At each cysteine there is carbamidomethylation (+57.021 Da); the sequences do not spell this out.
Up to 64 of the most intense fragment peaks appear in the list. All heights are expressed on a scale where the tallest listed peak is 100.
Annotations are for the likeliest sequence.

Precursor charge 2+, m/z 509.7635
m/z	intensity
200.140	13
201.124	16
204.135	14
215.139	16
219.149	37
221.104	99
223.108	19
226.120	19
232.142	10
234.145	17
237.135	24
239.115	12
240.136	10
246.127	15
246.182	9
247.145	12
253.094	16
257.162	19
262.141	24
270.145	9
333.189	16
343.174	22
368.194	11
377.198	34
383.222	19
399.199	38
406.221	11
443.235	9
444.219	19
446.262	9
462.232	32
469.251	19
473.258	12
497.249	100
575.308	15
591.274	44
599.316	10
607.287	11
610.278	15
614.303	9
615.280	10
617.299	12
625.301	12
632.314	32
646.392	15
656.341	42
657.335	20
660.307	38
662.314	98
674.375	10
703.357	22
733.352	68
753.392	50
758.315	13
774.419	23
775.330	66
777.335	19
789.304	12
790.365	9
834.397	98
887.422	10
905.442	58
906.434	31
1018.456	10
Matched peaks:
- y6, 662.314
- y8, 834.397
- y7, 733.352
- y9, 905.442
- y5, 591.274
- y4, 462.232
- y4-H2O, 444.219
- y3, 333.189
- y9-H2O, 887.422
Potential peptides: {"IATAAEESAR": "near certain, 99%"}
Chemical formula: C41H71N13O17
Error: +3.3 ppm
Backbone bonds with an ion: 7 of 9
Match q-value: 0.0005
Source protein: Uncharacterized oxidoreductase YrbE-like (LOC113523490, A0A6J1X9P4)
Location: 363-372
Taxon: Galleria mellonella
Precursor neutral mass: 1017.512 Da
Residues whose order the peaks leave open: S8-R10

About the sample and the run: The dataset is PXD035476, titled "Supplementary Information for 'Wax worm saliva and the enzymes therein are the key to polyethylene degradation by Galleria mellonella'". Sample origin: Galleria mellonella. Sample conditions: material: saliva; time: larva; medium: beeswax. Digestion enzyme: trypsin. The spectra were recorded on Q Exactive HF.